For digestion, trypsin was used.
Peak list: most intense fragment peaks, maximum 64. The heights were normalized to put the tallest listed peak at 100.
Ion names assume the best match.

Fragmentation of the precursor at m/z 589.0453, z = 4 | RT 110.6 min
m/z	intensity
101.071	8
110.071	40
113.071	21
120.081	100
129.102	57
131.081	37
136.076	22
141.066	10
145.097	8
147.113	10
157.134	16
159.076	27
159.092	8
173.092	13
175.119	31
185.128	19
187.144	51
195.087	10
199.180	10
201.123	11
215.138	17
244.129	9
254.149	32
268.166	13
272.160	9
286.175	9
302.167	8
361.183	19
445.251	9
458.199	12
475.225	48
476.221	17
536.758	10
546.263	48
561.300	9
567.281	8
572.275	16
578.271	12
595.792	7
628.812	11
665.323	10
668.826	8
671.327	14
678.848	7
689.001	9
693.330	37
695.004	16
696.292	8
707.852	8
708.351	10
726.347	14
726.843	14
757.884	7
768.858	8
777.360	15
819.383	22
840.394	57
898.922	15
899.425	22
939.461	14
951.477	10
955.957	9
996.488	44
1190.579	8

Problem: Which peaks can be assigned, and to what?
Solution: {"y1": 175.119, "y3": 361.183, "y4": 475.225, "y5": 546.263, "y6": 693.330, "y7": 840.394, "y8": 939.461, "y9": 996.488, "y10²⁺": 567.281, "y11": 1190.579, "y11²⁺": 595.792, "y13²⁺": 726.843, "y14²⁺": 777.360, "y16²⁺": 898.922, "b2": 159.076, "b3": 272.160, "b14²⁺": 707.852, "y4-NH3": 458.199, "b2-H2O": 141.066, "b3-H2O": 254.149, "a2": 131.081, "internal AT-CO": 145.097, "internal LA-CO": 157.134, "internal AT": 173.092, "internal LA": 185.128, "internal TL-CO": 187.144, "internal GH": 195.087, "internal TL": 215.138, "internal DK": 244.129, "internal TLA-H2O": 268.166, "internal TLA": 286.175, "immonium H": 110.071, "immonium F": 120.081, "b14²⁺ iso1": 708.351, "y16²⁺ iso1": 899.425}

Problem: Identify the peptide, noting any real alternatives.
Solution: GTLATLDKTFDGHGVFFANGER
Estimated confidence: near certain, 99%

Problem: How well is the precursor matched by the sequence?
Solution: Theory gives m/z 589.0447; the error is then +0.9 ppm.

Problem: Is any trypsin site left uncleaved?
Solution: 1 left uncut: after K8.

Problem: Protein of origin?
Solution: Cytochrome P450 2S1 (Cyp2s1, Q9DBX6), residues 103 to 124.